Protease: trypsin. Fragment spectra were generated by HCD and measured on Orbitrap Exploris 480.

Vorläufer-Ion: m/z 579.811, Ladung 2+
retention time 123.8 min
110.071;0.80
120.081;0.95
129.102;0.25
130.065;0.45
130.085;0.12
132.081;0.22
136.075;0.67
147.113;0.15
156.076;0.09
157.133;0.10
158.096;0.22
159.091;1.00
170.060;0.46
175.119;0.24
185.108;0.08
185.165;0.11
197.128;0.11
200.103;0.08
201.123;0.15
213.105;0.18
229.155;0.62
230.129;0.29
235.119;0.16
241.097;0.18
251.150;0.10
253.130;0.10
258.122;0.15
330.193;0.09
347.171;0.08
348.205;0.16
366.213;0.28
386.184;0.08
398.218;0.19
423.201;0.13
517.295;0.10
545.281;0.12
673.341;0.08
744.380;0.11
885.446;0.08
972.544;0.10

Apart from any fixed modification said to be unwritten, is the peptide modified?
Modifications to report: none.

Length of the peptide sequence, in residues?
Its length is 9 residues.

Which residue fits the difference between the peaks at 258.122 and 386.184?
The step is 128.062; glutamine (Q) has residue mass 128.059 and matches it.

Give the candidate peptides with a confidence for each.
WAQFFIHPL (confident, 99%)

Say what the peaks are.
159.091 → W immonium
120.081 → F immonium
110.071 → H immonium
229.155 → y2
230.129 → a2
366.213 → y3
398.218 → internal FIH
348.205 → y3-H2O
235.119 → internal HP
258.122 → b2
423.201 → internal QFF
251.150 → internal IH
972.544 → y8
386.184 → b3
200.103 → internal AQ
347.171 → internal AQF

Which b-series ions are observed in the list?
b2 and b3.

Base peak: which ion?
Peak m/z 159.091 -> W immonium: the immonium ion of tryptophan.